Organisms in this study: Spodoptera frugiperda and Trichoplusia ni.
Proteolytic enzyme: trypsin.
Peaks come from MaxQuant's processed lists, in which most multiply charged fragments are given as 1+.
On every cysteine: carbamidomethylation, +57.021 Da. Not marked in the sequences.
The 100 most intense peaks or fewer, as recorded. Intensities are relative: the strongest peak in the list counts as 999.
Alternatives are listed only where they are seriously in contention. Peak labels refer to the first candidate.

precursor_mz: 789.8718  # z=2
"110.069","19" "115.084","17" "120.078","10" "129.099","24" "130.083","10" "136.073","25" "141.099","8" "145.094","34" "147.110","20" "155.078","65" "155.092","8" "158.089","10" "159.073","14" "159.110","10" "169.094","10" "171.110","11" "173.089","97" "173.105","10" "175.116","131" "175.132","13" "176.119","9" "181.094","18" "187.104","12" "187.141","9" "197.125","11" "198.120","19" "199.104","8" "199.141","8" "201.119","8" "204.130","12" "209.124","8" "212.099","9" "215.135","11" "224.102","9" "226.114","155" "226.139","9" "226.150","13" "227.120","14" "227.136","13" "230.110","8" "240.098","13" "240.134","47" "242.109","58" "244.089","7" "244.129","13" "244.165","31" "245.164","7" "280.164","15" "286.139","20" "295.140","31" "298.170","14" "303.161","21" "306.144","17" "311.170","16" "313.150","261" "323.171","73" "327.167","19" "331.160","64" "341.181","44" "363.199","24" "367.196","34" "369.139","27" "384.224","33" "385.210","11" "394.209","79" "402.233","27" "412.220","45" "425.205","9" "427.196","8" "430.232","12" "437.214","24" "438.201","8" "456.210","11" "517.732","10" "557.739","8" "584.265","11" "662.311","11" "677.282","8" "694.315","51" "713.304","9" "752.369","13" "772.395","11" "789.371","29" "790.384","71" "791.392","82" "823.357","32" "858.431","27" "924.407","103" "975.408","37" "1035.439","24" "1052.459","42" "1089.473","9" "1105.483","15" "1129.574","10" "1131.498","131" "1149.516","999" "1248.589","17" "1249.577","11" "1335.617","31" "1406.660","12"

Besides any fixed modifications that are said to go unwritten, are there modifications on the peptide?
None.

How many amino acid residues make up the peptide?
Its length is 14 residues.

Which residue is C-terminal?
Arginine [R].

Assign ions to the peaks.
437.214 -> y3 +FDR, 694.315 -> y5 +QE, 823.357 -> y6 +E, 924.407 -> y7 +T, 1052.459 -> y8 +Q, 1149.516 -> y9 +P, 1248.589 -> y10 +V, 1335.617 -> y11 +S, 1406.660 -> y12 +A, 244.129 -> b3 +ATA, 331.160 -> b4 +S, 430.232 -> b5 +V, 677.282 -> y5-NH3, 1035.439 -> y8-NH3, 517.732 -> y8-H2O(2+), 1131.498 -> y9-H2O, 313.150 -> b4-H2O, 412.220 -> b5-H2O, 402.233 -> a5, 327.167 -> int(PQT), 456.210 -> int(PQTE), 584.265 -> int(PQTEQ), 120.078 -> Imm-F

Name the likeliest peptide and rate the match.
ATASVPQTEQEFDR
Match confidence: 0.99
Alternatives: none found